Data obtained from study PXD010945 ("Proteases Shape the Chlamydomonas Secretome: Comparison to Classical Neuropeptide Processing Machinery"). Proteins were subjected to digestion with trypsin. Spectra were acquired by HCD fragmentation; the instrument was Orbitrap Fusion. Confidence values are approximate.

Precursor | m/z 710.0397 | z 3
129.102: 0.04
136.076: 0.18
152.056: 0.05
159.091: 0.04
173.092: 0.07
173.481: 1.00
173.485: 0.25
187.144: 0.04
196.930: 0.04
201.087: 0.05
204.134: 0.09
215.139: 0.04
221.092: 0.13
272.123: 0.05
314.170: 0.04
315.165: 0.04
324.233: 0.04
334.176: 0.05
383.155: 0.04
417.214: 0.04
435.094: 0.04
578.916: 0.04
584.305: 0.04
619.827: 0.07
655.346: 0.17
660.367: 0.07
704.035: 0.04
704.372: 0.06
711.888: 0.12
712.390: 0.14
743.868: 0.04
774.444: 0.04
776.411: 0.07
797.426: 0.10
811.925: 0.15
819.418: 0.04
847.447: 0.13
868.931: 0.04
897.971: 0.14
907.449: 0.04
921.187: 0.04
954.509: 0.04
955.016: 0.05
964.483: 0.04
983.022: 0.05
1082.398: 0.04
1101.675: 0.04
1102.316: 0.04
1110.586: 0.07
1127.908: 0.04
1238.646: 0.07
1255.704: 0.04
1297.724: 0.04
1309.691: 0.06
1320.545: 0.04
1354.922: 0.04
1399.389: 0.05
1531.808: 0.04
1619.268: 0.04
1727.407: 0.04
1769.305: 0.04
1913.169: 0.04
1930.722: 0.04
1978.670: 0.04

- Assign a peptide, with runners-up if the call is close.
  YGLTAAELAGAAELHSQLQGK, 99%

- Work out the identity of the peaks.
  204.134 -> y2, 660.367 -> y6, 797.426 -> y7, 1110.586 -> y10, 1238.646 -> y12, 619.827 -> y12++, 1309.691 -> y13, 655.346 -> y13++, 711.888 -> y14++, 776.411 -> y15++, 811.925 -> y16++, 847.447 -> y17++, 897.971 -> y18++, 954.509 -> y19++, 983.022 -> y20++, 221.092 -> b2, 334.176 -> b3, 819.418 -> b8, 129.102 -> y1-H2O, 315.165 -> y3-NH3, 417.214 -> b4-H2O, 704.035 -> p-H2O+++, 173.092 -> int. TA, 187.144 -> int. LT-CO, 201.087 -> int. AE, 215.139 -> int. LT, 272.123 -> int. AAE, 314.170 -> int. AEL, 136.076 -> imm. Y, 704.372 -> p-H2O+++ 13C, 712.390 -> y14++ 13C, 955.016 -> y19++ 13C

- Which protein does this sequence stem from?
  protein-histidine N-methyltransferase (CHLRE_08g378250v5, A0A2K3DHU7), residues 110 to 130.

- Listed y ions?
  y2, y6, y7, y10, y12, y13, y14, y15, y16, y17, y18, y19 and y20.